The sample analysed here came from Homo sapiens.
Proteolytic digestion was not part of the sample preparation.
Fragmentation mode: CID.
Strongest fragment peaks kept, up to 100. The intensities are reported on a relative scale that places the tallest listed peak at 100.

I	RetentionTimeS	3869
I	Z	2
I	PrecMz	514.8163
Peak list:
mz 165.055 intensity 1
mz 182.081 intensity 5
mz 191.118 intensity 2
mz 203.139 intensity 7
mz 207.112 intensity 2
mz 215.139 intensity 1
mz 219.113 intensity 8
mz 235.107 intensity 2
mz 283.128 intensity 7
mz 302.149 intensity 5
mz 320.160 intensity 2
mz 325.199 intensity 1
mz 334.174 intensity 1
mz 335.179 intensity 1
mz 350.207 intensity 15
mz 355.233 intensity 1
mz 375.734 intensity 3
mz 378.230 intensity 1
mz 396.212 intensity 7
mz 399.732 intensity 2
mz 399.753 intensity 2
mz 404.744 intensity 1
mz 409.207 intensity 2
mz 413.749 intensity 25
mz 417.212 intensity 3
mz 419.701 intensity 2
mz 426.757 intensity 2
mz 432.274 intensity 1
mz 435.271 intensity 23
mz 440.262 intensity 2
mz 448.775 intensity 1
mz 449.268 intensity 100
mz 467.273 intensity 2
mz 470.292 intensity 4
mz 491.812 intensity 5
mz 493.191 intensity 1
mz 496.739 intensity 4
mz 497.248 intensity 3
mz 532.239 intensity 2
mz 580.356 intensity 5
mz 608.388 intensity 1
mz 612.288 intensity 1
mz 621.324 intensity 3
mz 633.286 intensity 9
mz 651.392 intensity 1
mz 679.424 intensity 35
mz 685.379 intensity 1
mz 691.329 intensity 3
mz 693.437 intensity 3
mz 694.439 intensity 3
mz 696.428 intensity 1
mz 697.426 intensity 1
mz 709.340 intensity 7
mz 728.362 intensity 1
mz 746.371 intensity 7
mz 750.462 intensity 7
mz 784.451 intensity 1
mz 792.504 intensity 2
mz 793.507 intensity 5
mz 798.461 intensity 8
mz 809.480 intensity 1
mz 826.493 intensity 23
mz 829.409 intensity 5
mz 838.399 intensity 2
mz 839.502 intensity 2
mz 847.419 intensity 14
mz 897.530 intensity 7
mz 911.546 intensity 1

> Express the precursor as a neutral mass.
Mass (neutral) 1027.618 Da, computed as (m/z − 1.00728) × 2.

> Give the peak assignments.
203.139 y2+ +AL, 350.207 y3+ +F, 325.199 b3+ +APR, 467.273 b5+ +AA, 580.356 b6+ +L, 679.424 b7+ +V, 826.493 b8+ +F, 413.749 b8++, 897.530 b9+ +A, 404.744 b8-H2O++, 440.262 b9-H2O++, 191.118 internal-FA-CO, 219.113 internal-FA, 355.233 internal-AALV, 608.388 internal-PRAALV

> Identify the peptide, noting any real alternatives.
1) APRAALVFAL | 99%

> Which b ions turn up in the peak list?
b3, b5, b6, b7, b8 and b9.